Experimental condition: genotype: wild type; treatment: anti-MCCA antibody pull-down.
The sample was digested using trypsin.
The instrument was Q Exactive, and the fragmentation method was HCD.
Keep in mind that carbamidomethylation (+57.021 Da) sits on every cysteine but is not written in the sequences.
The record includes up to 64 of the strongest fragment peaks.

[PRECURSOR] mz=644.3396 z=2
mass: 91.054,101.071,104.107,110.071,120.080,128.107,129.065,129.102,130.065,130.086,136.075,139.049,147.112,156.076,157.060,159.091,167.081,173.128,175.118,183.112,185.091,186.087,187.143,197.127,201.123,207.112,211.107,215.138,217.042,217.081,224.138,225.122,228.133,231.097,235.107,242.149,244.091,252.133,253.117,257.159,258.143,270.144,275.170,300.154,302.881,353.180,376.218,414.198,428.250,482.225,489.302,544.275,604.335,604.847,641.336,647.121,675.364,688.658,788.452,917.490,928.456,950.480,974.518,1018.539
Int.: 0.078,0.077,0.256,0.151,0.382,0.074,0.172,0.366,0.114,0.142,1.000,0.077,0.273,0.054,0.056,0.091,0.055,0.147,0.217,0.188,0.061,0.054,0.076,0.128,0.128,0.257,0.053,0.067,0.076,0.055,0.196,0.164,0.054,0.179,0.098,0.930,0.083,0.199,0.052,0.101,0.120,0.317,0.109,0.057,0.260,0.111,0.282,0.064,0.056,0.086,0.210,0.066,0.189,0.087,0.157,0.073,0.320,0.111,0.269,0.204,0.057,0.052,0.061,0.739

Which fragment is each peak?
147.11 y1
275.17 y2
376.22 y3
489.30 y4
675.36 y6
788.45 y7
917.49 y8
1018.54 y9
157.06 b1
270.14 b2
129.10 y1-H2O
130.09 y1-NH3
257.16 y2-H2O
258.14 y2-NH3
252.13 b2-H2O
253.12 b2-NH3
353.18 b3-H2O
482.23 b4-H2O
129.07 a1
242.15 a2
187.14 internal IT-CO
197.13 internal IT-H2O
215.14 internal IT
231.10 internal TE
300.15 internal IAD
101.07 imm. Q

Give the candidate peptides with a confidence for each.
- [Acetyl]-NITEIADLTQK 85%
- anything else 15%